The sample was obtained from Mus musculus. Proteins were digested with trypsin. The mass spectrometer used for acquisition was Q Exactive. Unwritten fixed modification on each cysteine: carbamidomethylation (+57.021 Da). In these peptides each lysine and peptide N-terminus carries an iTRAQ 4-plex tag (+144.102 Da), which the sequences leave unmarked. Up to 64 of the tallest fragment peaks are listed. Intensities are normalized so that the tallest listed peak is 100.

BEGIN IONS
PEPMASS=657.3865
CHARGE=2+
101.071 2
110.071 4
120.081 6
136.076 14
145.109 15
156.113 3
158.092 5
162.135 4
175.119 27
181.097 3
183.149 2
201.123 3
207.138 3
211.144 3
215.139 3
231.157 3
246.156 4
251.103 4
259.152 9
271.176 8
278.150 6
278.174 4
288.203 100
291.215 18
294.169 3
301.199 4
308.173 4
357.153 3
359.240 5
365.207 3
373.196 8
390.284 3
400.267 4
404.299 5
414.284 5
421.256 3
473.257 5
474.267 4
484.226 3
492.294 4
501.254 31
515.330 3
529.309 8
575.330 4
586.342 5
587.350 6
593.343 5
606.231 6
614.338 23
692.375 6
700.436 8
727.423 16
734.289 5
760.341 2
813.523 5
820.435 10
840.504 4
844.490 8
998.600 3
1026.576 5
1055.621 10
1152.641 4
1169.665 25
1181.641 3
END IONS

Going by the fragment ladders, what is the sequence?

Taking the precursor at m/z 657.3865 with its charge of 2+, we get a neutral mass of 1312.758 Da.

y series, C-terminal end first, starting from the mass of water plus a proton (19.018):
y1 175.119: +156.101 = R
y2 288.203: +113.084 = L/I
y? 474.267: +186.064 = possibly W, or A + D, or E + G
y? 587.350: +113.083 = L/I
y? 700.436: +113.086 = L/I
y? 813.523: +113.087 = L/I
y? 998.600: +185.077 = possibly A + N, or G + Q
y? 1055.621: +57.021 = G
MH+ minus the last y ion: 258.14 = N with the terminal +144.10

b ladder (N-terminus first), start = proton (1.007):
b1 259.152: +258.145 = N with the terminal +144.10
b? 373.196: +114.044 = possibly N, or G + G
b? 501.254: +128.058 = Q
b? 614.338: +113.084 = L/I
b? 727.423: +113.085 = L/I
b? 840.504: +113.081 = L/I
b? 1026.576: +186.072 = possibly W, or A + D, or E + G
Going from the last b ion to the whole peptide (MH+ minus water): 269.18 = possibly L/I + R

The complement of y 998.600 lies 57.02 from b 373.196: G

So far the sequence reads NGGQLLL(186.072 Da)LR, with masses in place of the unread parts. L is written for L/I.

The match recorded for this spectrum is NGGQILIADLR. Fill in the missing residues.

Gap 186.072 -> AD (186.064)
The whole peptide comes to 1312.758 Da, against 1312.758 measured.

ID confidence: confident, 99%
Assigned peaks:
y2: 288.203
b4: 501.254
y1: 175.119
b5: 614.338
b6: 727.423
cleaved tag: 145.109
y10: 1055.621
b1: 259.152
y6: 700.436
y2-NH3: 271.176
b3: 373.196
y5: 587.350
a4: 473.257
y1-NH3: 158.092
a5: 586.342
y7: 813.523
b9: 1026.576
y4: 474.267
b7: 840.504
b4-NH3: 484.226
a1: 231.157
y9: 998.600
immonium Q: 101.071